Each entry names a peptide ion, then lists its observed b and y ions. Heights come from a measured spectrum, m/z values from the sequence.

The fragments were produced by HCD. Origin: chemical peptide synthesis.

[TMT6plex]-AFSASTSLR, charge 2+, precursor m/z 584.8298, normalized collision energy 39
• 175.119;100 "y1"
• 288.203;14 "y2"
• 301.207;37 "b1"
• 375.235;5 "y3"
• 448.276;14 "b2"
• 476.283;3 "y4"
• 535.308;17 "b3"
• 563.315;9 "y5"
• 606.345;22 "b4"
• 634.352;6 "y6"
• 693.377;17 "b5"
• 721.384;10 "y7"
• 794.425;10 "b6"
• 868.452;15 "y8"
• 881.457;15 "b7"

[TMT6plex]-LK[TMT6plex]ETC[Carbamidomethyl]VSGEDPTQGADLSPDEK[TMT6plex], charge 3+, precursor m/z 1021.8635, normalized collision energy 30
• 343.254;3 "b1"
• 359.203;4 "y4++"
• 376.276;13 "y1"
• 402.719;2 "y5++"
• 415.281;3 "b3++"
• 465.805;2 "b4++"
• 505.318;26 "y2"
• 545.820;10 "b5++"
• 595.354;9 "b6++"
• 620.345;5 "y3"
• 638.870;8 "b7++"
• 644.833;1 "y10++"
• 667.381;5 "b8++"
• 700.512;2 "b2"
• 717.398;63 "y4"
• 731.902;14 "b9++"
• 743.883;7 "y12++"
• 789.416;100 "b10++"
• 801.396;1 "y13++"
• 804.430;38 "y5"
• 829.555;4 "b3"
• 837.942;6 "b11++"
• 888.466;11 "b12++"
• 917.514;21 "y6"
• 930.602;2 "b4"
• 952.495;12 "b13++"
• 981.006;9 "b14++"
• 1016.525;16 "b15++"
• 1032.541;19 "y7"
• 1074.038;20 "b16++"
• 1090.633;5 "b5"
• 1103.578;9 "y8"
• 1130.580;6 "b17++"
• 1160.600;30 "y9"
• 1174.096;4 "b18++"
• 1189.702;8 "b6"
• 1276.734;6 "b7"
• 1288.658;4 "y10"
• 1333.755;3 "b8"
• 1389.706;5 "y11"
• 1462.798;9 "b9"
• 1486.759;16 "y12"
• 1577.825;25 "b10"
• 1601.786;2 "y13"

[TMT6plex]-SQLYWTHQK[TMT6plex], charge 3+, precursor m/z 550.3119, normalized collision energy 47
• 317.202;21 "b1"
• 321.200;8 "y3++"
• 376.276;60 "y1"
• 445.261;100 "b2"
• 504.334;52 "y2"
• 558.345;71 "b3"
• 641.393;14 "y3"
• 721.408;33 "b4"
• 742.441;8 "y4"
• 907.488;3 "b5"
• 928.520;1 "y5"
• 1008.535;1 "b6"

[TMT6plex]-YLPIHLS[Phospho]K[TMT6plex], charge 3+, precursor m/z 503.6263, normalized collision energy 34
• 328.683;3 "y3++"
• 376.276;20 "y1"
• 393.234;11 "b1"
• 397.212;33 "y4++"
• 427.260;50 "b5++"
• 483.802;7 "b6++"
• 502.281;6 "y6++"
• 506.318;64 "b2"
• 543.274;13 "y2"
• 558.823;2 "y7++"
• 603.370;14 "b3"
• 656.358;3 "y3"
• 716.454;100 "b4"
• 793.417;2 "y4"
• 853.513;4 "b5"